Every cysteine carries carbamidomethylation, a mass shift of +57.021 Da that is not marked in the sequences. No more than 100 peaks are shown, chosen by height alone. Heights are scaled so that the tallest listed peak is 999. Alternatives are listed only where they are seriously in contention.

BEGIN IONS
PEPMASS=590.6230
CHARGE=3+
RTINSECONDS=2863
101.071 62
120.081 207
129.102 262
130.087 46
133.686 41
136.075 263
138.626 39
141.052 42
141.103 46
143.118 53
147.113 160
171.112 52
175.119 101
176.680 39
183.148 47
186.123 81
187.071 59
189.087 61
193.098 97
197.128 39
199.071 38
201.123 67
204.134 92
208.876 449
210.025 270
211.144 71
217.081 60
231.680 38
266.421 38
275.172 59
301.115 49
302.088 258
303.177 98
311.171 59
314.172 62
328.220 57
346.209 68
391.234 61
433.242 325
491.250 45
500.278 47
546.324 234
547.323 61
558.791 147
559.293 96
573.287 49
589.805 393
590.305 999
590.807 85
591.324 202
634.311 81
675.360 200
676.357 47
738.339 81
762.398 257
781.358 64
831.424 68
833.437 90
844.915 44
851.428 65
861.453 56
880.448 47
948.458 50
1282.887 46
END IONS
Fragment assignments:
120.081,immonium F
129.102,y1-H2O
130.087,y1-NH3
147.113,y1
186.123,y2-H2O
204.134,y2
275.172,y3
346.209,y4
433.242,y5
546.324,y6
547.323,y6 iso1
634.311,b6
675.360,y7
762.398,y8
948.458,y10
Hits:
#1 FKDGSVTSGESEISAAGK (prob. 99%)
PTMs: none; Molecular formula: C74H120N20O30; Theoretical neutral mass: 1768.8479 Da; Mass error: -0.4 ppm; Protein match: Putative gluconeogenesis factor (BSQ49_03130, A0A3Q8CLH1); Protein's organism: Liquorilactobacillus hordei; Precursor neutral mass: 1768.847 Da; Order taken from the database: F1-V6, T7-S8, G9-E10

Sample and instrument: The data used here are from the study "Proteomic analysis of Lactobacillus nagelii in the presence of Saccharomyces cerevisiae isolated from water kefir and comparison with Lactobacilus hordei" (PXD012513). The sample: organism: Liquorilactobacillus hordei; strain: TMW 1.1822; material: whole culture cells; treatment: none (single culture); time: 10 hour; medium: water kefir medium. Peptides were produced with trypsin as the protease. Instrument used: Q Exactive HF. Fragmentation used: HCD.